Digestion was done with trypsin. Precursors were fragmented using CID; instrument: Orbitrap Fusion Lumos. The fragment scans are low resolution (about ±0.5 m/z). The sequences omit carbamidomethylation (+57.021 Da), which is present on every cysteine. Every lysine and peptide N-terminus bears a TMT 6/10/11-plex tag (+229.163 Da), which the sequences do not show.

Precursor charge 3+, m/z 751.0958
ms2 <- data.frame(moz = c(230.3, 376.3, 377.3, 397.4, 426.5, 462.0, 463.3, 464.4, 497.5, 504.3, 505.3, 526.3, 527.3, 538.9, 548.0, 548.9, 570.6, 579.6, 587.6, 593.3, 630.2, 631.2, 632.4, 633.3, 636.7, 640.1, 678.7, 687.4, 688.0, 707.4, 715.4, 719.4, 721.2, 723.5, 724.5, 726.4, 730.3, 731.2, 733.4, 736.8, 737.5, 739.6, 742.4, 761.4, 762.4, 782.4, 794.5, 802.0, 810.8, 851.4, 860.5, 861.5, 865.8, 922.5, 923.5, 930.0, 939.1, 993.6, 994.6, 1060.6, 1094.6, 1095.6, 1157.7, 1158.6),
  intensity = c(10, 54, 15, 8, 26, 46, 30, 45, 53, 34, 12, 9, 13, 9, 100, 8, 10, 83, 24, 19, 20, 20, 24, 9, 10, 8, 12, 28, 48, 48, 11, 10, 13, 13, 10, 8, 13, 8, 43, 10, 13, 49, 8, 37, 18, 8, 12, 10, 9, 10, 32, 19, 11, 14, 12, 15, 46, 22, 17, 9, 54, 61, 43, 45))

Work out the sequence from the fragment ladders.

The precursor sits at m/z 751.0958 with charge 3+, so the neutral mass is 2250.266 Da.

Starting from water plus a proton (19.018), the y series reads from the C-terminus:
y1 376.3: +357.3 = K(+229.16)
y2 504.3: +128.0 = Q
y3 632.4: +128.1 = Q
y4 761.4: +129.0 = E
y5 860.5: +99.1 = V
y7 1060.6: +200.1 = a gap that may be A + E, or L/I + S, or T + V (this step gives no order)
y8 1157.7: +97.1 = P
Last y ion to whole peptide (MH+): 1093.6 = unidentified residues

b ladder (N-terminus first), start = proton (1.007):
b 527.3: +526.3 = a gap that may be C(+57.02) + H, after taking off the terminal +229.16 (this step gives no order)
b 723.5: +196.2 = a gap that may be P + V (this step gives no order)
b 794.5: +71.0 = A
b 851.4: +56.9 = G
b 922.5: +71.1 = A
b 993.6: +71.1 = A
b 1094.6: +101.0 = T

Together the steps give (526.3 Da)(196.2 Da)AGAATP(200.1 Da)VEQQK, with each open stretch written as its mass.

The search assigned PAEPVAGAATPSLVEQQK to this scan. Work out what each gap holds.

526.3 Da is [TMT6plex]-PAE, whose residues add up to 526.295.
196.2 Da is PV, whose residues add up to 196.121.
200.1 Da is SL, whose residues add up to 200.116.
The whole peptide comes to 2250.263 Da, against 2250.266 measured.

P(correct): 0.99
Peak annotations: 548.0: b10++ | 579.6: y8++ | 1094.6: b10 | 376.3: y1 | 497.5: b9++ | 1157.7: y8 | 761.4: y4 | 504.3: y2 | 860.5: y5 | 687.4: b13-H2O++ | 632.4: y3 | 993.6: b9 | 630.2: y9++ | 861.5: y5 iso1 | 762.4: y4 iso1 | 994.6: b9 iso1 | 377.3: y1 iso1 | 922.5: b8 | 723.5: b5 | 527.3: b3 | 505.3: y2 iso1 | 794.5: b6 | 851.4: b7 | 538.9: b10-H2O++ | 1060.6: y7 | 633.3: y3 iso1 | 640.1: b12++